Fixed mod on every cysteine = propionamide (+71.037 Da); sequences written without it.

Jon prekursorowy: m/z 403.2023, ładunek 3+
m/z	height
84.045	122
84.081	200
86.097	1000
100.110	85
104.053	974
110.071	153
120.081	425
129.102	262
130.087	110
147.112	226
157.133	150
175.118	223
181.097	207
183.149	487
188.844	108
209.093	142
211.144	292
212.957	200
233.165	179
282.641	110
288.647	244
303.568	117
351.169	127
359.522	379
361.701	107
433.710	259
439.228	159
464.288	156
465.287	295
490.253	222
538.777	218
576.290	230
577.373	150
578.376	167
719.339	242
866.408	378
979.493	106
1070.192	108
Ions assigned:
175.118: y1
439.228: y3
576.290: y4
288.647: y4++
719.339: y5
866.408: y6
433.710: y6++
979.493: y7
490.253: y7++
538.777: y8++
359.522: y8+++
351.169: y5-H2O++
183.149: int(PL-CO)
211.144: int(PL)
86.097: imm. L/I
104.053: imm. M
110.071: imm. H
120.081: imm. F
Suggested sequence: MPLFE[Methyl]HYTR, 90%
PTMs: methylation on E5; Elemental formula: C56H82N14O14S; Calculated mass: 1206.5856 Da; Share of listed intensity explained: 66%; Bonds covered: 7 of 8; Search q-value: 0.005; Protein's organism: Bos taurus; Measured neutral mass: 1206.585 Da

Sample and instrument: The sample was obtained from Bos taurus. Sample details: strain: German Holstein; material: kidney cortex and medulla; medium: total mixed ration, 15% crude protein. The proteins underwent trypsin digestion. The instrument in this experiment was Q Exactive HF.